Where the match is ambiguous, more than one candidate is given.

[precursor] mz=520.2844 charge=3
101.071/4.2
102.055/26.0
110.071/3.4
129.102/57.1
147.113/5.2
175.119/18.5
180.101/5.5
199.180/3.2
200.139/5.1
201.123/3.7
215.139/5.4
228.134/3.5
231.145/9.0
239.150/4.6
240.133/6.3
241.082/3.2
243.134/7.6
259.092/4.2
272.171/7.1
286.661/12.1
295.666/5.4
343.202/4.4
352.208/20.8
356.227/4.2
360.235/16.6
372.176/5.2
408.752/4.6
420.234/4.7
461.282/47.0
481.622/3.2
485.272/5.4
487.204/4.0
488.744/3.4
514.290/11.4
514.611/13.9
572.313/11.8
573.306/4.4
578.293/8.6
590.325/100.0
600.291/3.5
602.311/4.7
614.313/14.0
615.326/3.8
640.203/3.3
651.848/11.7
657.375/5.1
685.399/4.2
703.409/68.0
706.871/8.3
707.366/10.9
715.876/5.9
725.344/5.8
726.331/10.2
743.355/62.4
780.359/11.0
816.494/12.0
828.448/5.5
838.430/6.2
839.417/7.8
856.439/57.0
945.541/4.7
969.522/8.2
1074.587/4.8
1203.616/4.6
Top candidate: KQVEEEIIETGKR
Chance of being right: 0.99
Modified residues: none
Theoretical neutral mass: 1557.8362 Da
Error: -3.1 ppm
Share of listed intensity explained: 81%
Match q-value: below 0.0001
Measured neutral mass: 1557.831 Da
Residues the ladder does not order: G11-K12
Explained peaks: 101.07 [Imm-Q]; 102.06 [Imm-E]; 175.12 [y1]; 200.14 [QV-CO internal]; 215.14 [EI-CO internal]; 228.13 [QV internal]; 231.15 [y4++]; 239.15 [b2-H2O]; 240.13 [b2-NH3]; 241.08 [EE-H2O internal]; 243.13 [EI internal]; 259.09 [EE internal]; 286.66 [y5-H2O++]; 295.67 [y5++]; 352.21 [y6++]; 356.23 [b3]; 360.24 [y3]; 372.18 [EEI internal]; 408.75 [y7++]; 461.28 [y4]; 485.27 [b4]; 487.20 [VEEE internal]; 514.61 [parent-NH3+++]; 572.31 [y5-H2O]; 590.33 [y5]; 602.31 [y10++]; 614.31 [b5]; 651.85 [y11++]; 685.40 [y6-H2O]; 703.41 [y6]; 706.87 [y12-H2O++]; 707.37 [y12-NH3++]; 715.88 [y12++]; 725.34 [b6-H2O]; 726.33 [b6-NH3]; 743.36 [b6]; 816.49 [y7]; 828.45 [a7]; 838.43 [b7-H2O]; 839.42 [b7-NH3]; 856.44 [b7]; 945.54 [y8]; 969.52 [b8]; 1074.59 [y9]; 1203.62 [y10]

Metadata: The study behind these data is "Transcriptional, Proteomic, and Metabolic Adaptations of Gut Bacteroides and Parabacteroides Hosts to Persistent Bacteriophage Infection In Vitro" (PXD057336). Proteins were proteolysed with trypsin. The fragmentation method was HCD, and the measurements were made on Orbitrap Exploris 480.